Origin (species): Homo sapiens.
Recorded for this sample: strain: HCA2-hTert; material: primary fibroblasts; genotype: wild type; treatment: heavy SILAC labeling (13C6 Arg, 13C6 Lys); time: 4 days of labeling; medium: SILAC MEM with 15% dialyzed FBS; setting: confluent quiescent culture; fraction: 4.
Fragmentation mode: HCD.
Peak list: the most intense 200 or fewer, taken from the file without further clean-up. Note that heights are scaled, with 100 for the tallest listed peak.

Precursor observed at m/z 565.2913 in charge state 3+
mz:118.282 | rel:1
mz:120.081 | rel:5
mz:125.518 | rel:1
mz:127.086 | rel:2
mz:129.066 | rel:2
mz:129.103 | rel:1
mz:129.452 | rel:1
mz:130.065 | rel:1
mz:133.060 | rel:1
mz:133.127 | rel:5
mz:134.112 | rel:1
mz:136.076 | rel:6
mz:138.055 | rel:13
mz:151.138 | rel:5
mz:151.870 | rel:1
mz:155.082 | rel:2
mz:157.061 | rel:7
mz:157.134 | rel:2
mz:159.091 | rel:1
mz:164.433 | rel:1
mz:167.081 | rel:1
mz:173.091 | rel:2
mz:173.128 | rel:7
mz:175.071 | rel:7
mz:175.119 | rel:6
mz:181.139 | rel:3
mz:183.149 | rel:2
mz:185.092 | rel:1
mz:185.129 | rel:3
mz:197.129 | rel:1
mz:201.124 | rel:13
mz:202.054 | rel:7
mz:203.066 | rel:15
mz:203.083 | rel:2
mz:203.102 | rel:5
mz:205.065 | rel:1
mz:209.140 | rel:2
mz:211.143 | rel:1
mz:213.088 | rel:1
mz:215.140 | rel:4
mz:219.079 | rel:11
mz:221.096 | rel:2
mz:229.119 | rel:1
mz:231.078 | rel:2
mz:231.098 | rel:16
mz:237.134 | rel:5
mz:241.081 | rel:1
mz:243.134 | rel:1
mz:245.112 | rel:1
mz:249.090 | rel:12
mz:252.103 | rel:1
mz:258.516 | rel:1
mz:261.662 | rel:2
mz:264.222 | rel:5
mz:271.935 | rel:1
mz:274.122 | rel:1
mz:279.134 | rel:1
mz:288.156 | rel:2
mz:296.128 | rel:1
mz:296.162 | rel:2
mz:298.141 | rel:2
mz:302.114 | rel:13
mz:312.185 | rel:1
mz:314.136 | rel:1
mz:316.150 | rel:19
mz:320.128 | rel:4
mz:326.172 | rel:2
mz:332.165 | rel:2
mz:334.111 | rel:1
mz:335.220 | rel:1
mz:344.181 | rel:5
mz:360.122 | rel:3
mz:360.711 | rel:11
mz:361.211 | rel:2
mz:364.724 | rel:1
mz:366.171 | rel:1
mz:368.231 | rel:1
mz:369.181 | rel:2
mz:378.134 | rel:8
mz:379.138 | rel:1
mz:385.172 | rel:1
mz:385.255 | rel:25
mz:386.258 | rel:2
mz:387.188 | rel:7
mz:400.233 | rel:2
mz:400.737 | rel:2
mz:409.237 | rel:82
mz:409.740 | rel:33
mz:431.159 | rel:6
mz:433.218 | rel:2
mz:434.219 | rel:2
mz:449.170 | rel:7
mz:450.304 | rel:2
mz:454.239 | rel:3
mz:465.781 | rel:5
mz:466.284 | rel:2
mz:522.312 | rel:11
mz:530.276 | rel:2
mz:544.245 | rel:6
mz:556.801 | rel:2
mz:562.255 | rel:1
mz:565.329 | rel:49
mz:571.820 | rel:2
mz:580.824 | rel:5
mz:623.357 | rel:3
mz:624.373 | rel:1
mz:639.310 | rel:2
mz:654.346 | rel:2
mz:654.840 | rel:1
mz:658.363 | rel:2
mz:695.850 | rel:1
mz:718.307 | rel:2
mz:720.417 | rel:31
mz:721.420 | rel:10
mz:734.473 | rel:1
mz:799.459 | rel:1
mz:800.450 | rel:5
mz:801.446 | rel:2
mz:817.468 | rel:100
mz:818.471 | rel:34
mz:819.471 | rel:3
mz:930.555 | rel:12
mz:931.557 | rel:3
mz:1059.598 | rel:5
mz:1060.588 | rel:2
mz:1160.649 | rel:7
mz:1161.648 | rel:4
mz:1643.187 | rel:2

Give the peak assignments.
817.468 (y7+); 409.237 (y7++); 818.471 (y7+ M+1); 409.740 (y7++ M+1); 720.417 (y6+); 385.255 (y3+); 316.150 (b3+); 231.098 (int TE); 203.066 (b2+); 201.124 (int DI-CO); 249.090 (int M[+15.9949]T); 930.555 (y8+); 219.079 (int AM[+15.9949]); 360.711 (y6++); 522.312 (y4+); 721.420 (y6+ M+1); 378.134 (int M[+15.9949]TE); 175.071 (a2+); 1160.649 (y10+); 387.188 (b4+); 449.170 (int AM[+15.9949]TE); 175.119 (y1+); 465.781 (y8++); 1059.598 (y9+); 800.450 (y7-NH3+); 344.181 (int TEL); 203.102 (int TE-CO); 580.824 (y10++); 215.140 (int EL-CO); 1161.648 (y10+ M+1); 320.128 (int AM[+15.9949]T); 623.357 (y5+); 360.122 (int M[+15.9949]TE-H2O); 931.557 (y8+ M+1); 185.129 (int IA); 819.471 (y7+ M+2); 361.211 (y6++ M+1); 433.218 (int PPTH); 157.134 (int IA-CO); 654.346 (y11++); 183.149 (int LP-CO); 221.096 (int M[+15.9949]T-CO); 571.820 (y10-H2O++); 466.284 (y8++ M+1); 231.078 (int M[+15.9949]T-H2O); 530.276 (int PPTHP); 288.156 (a3+); 296.162 (int PPT); 332.165 (int IAM[+15.9949]); 386.258 (y3+ M+1); 298.141 (b3-H2O+); 369.181 (b4-H2O+); 400.233 (y7-H2O++); 261.662 (y4++); 326.172 (int TEL-H2O); 211.143 (int LP); 312.185 (y5++); 799.459 (y7-H2O+); 368.231 (y3-NH3+); 379.138 (int M[+15.9949]TE M+1); 213.088 (int TE-H2O); 229.119 (int DI); 243.134 (int EL)

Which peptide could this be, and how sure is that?
SDIAM[+15.9949]TELPPTHPIR
Probability correct: 0.99

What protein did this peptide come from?
14-3-3 protein epsilon (YWHAE, P62258), residues 156 to 170.